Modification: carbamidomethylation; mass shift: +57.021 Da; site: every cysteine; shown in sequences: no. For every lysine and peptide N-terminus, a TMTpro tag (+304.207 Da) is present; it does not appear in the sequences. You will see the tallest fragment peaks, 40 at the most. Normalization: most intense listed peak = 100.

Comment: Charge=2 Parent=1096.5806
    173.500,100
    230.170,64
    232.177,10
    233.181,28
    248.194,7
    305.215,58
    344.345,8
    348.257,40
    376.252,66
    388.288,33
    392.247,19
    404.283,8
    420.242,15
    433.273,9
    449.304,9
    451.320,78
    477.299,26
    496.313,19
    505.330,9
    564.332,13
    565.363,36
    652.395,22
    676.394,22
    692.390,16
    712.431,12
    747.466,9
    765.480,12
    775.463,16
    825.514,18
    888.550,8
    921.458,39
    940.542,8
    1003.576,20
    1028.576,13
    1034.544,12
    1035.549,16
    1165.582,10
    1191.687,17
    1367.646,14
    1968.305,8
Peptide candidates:
1. ATSQGGDLMSDLFNK (99%)
Mods: only the fixed ones
Chemical formula: C82[13C]14H156N20[15N]4O31S
Share of listed intensity explained: 48%
Bonds covered: 12 of 14
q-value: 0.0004
Measured neutral mass: 2191.147 Da
Order not fixed by the main ion series: G5-D7
Fragment annotation:
    173.500,100 <unknown>
    230.170,64 <unknown>
    232.177,10 <unknown>
    233.181,28 <unknown>
    248.194,7 <unknown>
    305.215,58 <cleaved tag>
    344.345,8 <unknown>
    348.257,40 <a1>
    376.252,66 <b1>
    388.288,33 <unknown>
    392.247,19 <unknown>
    404.283,8 <unknown>
    420.242,15 <unknown>
    433.273,9 <unknown>
    449.304,9 <a2>
    451.320,78 <y1>
    477.299,26 <b2>
    496.313,19 <unknown>
    505.330,9 <unknown>
    564.332,13 <b3>
    565.363,36 <y2>
    652.395,22 <unknown>
    676.394,22 <unknown>
    692.390,16 <b4>
    712.431,12 <y3>
    747.466,9 <unknown>
    765.480,12 <unknown>
    775.463,16 <unknown>
    825.514,18 <y4>
    888.550,8 <unknown>
    921.458,39 <b7>
    940.542,8 <y5>
    1003.576,20 <unknown>
    1028.576,13 <unknown>
    1034.544,12 <b8>
    1035.549,16 <unknown>
    1165.582,10 <b9>
    1191.687,17 <unknown>
    1367.646,14 <b11>
    1968.305,8 <unknown>

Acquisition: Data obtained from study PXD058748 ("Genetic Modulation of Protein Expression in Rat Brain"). Sample from Rattus norvegicus. The sample: material: whole brain. Proteolytic enzyme: trypsin. Which instrument and fragmentation? Orbitrap Fusion and HCD.